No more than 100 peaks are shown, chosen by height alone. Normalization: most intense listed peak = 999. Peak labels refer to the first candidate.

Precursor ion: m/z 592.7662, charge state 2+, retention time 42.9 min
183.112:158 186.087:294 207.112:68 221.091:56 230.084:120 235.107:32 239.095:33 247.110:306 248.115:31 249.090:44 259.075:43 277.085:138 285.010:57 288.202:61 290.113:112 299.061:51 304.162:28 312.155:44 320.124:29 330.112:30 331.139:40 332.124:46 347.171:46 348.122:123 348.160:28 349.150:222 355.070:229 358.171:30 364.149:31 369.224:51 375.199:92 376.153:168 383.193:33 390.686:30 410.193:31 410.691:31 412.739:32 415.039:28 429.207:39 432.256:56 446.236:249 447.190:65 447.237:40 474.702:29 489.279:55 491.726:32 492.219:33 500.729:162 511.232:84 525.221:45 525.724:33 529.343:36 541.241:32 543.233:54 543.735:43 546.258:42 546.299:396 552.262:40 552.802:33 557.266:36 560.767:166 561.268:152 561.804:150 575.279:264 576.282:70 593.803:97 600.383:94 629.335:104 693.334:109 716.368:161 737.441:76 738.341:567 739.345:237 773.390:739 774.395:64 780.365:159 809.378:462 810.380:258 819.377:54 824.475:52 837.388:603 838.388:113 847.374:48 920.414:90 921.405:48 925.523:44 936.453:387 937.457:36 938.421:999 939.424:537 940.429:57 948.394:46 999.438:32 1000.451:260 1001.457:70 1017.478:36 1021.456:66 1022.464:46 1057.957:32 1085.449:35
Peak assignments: 304.162 -> y2, 375.199 -> y3, 446.236 -> y4, 575.279 -> y5, 738.341 -> y6, 809.378 -> y7, 938.421 -> y8, 1085.449 -> y9, 543.233 -> y9++, 247.110 -> b2, 376.153 -> b3, 447.190 -> b4, 358.171 -> y3-NH3, 429.207 -> y4-NH3, 557.266 -> y5-H2O, 920.414 -> y8-H2O, 1021.456 -> y9-CH4SO, 511.232 -> y9-CH4SO++, 183.112 -> b2-CH4SO, 312.155 -> b3-CH4SO, 383.193 -> b4-CH4SO, 546.258 -> b5-CH4SO, 348.160 -> a3, 560.767 -> precursor-CH4SO++, 330.112 -> internal M(ox)EA-H2O, 348.122 -> internal M(ox)EA, 364.149 -> internal EAY, 248.115 -> b2 isotope, 447.237 -> y4 isotope, 543.735 -> y9++ isotope, 561.268 -> precursor-CH4SO++ isotope, 576.282 -> y5 isotope, 739.345 -> y6 isotope, 810.380 -> y7 isotope, 939.424 -> y8 isotope, 940.429 -> y8 2nd isotope, 1022.464 -> y9-CH4SO isotope
Top hit: VM(ox)EAYEAAER (99%)
Modified residues: oxidation on M2; Precursor error: -0.1 ppm; Matched intensity: 47%; Bonds covered: 8 of 9; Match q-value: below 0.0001; From protein: NADH:ubiquinone reductase (non-electrogenic) (ndh, Q8KFF8); Protein positions: 136-145; Order taken from the database: E9-R10
Probable second peptide in the scan: NAYGSM(ox)GGGSLR/2 at m/z 593.27, with 186.087 -> b2, 288.202 -> y2, 349.150 -> b3, 432.256 -> y4, 489.279 -> y5, 546.299 -> y6, 693.334 -> y7, 780.365 -> y8, 837.388 -> y9, 1000.451 -> y10

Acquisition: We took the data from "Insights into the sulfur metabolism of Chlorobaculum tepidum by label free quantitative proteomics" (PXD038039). The sample material stems from Chlorobaculum tepidum TLS. Recorded for this sample: material: whole cell lysate; time: 20 hours post incubation. Protein cleavage by trypsin. Spectra were acquired by HCD fragmentation.